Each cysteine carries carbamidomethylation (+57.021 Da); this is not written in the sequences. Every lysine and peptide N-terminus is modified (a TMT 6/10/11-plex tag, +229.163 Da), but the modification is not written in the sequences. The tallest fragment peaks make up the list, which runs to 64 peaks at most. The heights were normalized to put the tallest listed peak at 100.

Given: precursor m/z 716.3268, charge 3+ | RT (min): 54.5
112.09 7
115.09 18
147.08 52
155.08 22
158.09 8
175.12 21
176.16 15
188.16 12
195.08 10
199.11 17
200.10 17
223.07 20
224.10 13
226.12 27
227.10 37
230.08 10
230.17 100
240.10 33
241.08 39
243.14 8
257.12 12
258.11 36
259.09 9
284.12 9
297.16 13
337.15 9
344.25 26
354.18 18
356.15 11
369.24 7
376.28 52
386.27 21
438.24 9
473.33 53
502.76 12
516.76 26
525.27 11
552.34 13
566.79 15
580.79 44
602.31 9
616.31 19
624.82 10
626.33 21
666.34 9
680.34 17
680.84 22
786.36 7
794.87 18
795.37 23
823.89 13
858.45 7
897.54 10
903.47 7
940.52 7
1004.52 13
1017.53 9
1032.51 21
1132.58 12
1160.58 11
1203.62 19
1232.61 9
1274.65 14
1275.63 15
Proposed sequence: RPCPYEQAQGGDGPEEQ
Confidence: 99%
PTMs: only the fixed ones; Formula: C86[13C]4H136N25[15N]O33S; Monoisotopic mass: 2145.9588 Da; Error: -0.1 ppm; Intensity explained: 44%; Bond coverage: 8 of 16; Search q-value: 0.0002; Measured neutral mass: 2145.959 Da; Order taken from the database: P2-Y5, G10-D12, G13-E16
Fragment ions: 230.17 = cleaved tag | 147.08 = y1 | 580.79 = b7++ | 258.11 = y2-H2O | 516.76 = b6++ | 795.37 = b12++ M+1 | 680.84 = b9++ M+1 | 1032.51 = b6 | 386.27 = b1 | 626.33 = b3-NH3 | 616.31 = b8++ | 794.87 = b12++ | 680.34 = b9++ | 1004.52 = a6 | 257.12 = internal AQG | 1132.58 = a7 | 1160.58 = b7 | 356.15 = internal PEE | 230.08 = internal GGD | 284.12 = internal GPE | 259.09 = y2-NH3 | 786.36 = b12-NH3++ | 112.09 = Imm-R-NH3 | 903.47 = b5

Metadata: Biological source: Homo sapiens. Conditions of this sample: strain: KKU-213; material: biliary tract cancer cells; extract: whole proteome. Protein digestion was performed with trypsin. The experiment used Q Exactive as its mass spectrometer.